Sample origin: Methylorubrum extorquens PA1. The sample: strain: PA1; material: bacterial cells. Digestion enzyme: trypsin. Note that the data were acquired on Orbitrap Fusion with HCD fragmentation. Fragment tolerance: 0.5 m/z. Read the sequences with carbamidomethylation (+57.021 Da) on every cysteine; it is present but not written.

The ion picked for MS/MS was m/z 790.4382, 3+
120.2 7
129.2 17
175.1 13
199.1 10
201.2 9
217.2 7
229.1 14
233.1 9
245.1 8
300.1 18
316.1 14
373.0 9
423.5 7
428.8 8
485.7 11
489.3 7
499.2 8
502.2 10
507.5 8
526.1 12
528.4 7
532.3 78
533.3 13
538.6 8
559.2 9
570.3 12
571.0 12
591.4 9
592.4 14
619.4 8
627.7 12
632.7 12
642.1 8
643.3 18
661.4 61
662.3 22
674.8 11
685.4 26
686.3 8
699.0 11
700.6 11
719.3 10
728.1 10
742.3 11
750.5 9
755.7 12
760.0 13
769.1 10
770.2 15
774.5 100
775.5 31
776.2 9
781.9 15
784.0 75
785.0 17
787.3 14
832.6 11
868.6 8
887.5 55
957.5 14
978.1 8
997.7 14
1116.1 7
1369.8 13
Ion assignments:
ion	m/z
y1	175.1
y4	532.3
y5	661.4
y6	774.5
y7	887.5
b2	229.1
b3	300.1
b8	868.6
b9	997.7
b9++	499.2
b13	1369.8
b13++	685.4
y5-H2O	643.3
a2	201.2
b14++ or y13-H2O++	742.3
prec-H2O+++	784.0
imm(F)	120.2
y4 iso1	533.3
y5 iso1	662.3
y6 iso1	775.5
First choice: IDAIKLDVEGAEDLILEPFLR - 0.99
Modified residues: none | Chemical formula: C108H177N25O34 | Calculated mass: 2368.2890 Da | Mass error: +1.6 ppm | Explained intensity: 56% | Observed mass: 2368.293 Da | Stretches of unproven order: I1-D2, I4-V8, G10-D13, P18-L20